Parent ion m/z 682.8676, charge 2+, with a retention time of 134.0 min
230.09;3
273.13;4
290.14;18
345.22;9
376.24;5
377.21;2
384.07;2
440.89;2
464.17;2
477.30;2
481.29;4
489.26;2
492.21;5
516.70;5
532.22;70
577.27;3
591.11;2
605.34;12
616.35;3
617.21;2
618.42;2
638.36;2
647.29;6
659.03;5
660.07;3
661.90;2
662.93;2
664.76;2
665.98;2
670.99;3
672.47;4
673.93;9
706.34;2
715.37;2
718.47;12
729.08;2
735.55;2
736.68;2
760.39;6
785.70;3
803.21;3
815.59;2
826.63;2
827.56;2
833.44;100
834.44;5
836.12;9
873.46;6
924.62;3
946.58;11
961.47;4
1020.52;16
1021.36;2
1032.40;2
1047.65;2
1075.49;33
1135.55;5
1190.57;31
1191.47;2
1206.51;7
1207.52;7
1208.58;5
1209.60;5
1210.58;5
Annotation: 290.14 y2; 532.22 y4; 647.29 y5; 760.39 y6; 873.46 y7; 1020.52 y8; 345.22 b1; 492.21 b2; 605.34 b3; 718.47 b4; 833.44 b5; 946.58 b6; 1075.49 b7; 1190.57 b8; 273.13 y2-NH3; 815.59 b5-H2O; 577.27 a3; 673.93 parent-H2O(2+); 834.44 b5+i; 1021.36 y8+i; 1191.47 b8+i
Top hit: [+229.1629]-DFLLDIEDR (prob. 99%)
Modified residues: a TMT 6/10/11-plex tag on the N-terminus
Error: +1.5 ppm
Share of listed intensity explained: 73%
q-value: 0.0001
Protein match: Bromodomain adjacent to zinc finger domain protein 1A (BAZ1A, Q9NRL2)
Location: 981-989
Protein's organism: Homo sapiens
Neutral mass: 1363.721 Da
Stretches of unproven order: none

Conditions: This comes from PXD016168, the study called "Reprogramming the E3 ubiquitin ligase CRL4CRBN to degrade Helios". This one is from Homo sapiens. Sample details: run type: fraction series; strain: Jurkat; material: cells; health: T-cell acute lymphoblastic leukemia cell line; time: 4 hours; tmt channels: vehicle (DMSO) x3, ALV1 1 µM, ALV2 1 µM; fraction: 3. Protease: trypsin. Run on Orbitrap Fusion Lumos, fragmented with CID. Fragment m/z values are accurate only to about 0.5.